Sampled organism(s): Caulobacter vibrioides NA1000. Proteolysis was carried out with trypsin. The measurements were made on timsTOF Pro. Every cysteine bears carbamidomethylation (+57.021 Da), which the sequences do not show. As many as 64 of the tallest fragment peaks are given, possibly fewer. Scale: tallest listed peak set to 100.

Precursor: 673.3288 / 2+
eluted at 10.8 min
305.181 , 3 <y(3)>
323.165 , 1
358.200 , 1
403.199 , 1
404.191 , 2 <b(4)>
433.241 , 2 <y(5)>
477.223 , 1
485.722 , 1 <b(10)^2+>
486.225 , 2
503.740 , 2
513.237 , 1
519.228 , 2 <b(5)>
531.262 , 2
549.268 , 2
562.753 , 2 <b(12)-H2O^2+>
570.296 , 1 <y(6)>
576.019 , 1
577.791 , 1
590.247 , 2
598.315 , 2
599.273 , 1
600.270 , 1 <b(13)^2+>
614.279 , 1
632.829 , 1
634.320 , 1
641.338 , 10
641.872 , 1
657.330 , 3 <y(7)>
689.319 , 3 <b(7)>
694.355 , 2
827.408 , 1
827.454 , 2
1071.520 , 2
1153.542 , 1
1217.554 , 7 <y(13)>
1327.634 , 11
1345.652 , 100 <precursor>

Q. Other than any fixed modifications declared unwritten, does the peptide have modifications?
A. Yes, this peptide has oxidation on M2.

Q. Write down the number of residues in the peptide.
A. Residue count: 14.

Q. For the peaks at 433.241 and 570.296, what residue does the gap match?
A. Here the gap is 137.055, a match for histidine (H) with its residue mass of 137.059.

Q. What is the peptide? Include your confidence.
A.
#1 KM[Oxidation]GADAVSHGATGK - confident